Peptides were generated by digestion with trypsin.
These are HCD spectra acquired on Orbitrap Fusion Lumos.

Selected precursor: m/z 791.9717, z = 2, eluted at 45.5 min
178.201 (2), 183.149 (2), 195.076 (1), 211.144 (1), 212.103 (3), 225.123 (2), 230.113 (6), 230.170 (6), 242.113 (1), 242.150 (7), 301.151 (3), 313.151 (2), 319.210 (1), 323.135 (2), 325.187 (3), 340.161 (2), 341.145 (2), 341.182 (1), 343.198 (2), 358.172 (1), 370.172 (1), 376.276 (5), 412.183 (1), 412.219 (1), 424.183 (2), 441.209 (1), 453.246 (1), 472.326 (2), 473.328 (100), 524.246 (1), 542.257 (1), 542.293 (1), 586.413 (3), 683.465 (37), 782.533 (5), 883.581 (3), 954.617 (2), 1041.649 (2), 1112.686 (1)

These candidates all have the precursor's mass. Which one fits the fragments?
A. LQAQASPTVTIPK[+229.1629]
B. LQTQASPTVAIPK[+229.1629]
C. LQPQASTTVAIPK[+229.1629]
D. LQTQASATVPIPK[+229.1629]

LQTQASATVPIPK[+229.1629], listed as D.

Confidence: 99%
Labelled peaks: {"PI-CO internal": 183.149, "PI internal": 211.144, "QT-H2O internal": 212.103, "b2-NH3": 225.123, "QT internal": 230.113, "whole tag": 230.170, "b2": 242.150, "TQA internal": 301.151, "b3-H2O": 325.187, "QTQ-H2O internal": 340.161, "b3": 343.198, "QTQ internal": 358.172, "y1": 376.276, "b4-H2O": 453.246, "y2": 473.328, "b5": 542.293, "y3": 586.413, "y4": 683.465, "y5": 782.533, "y6": 883.581, "y7": 954.617, "y8": 1041.649, "y9": 1112.686}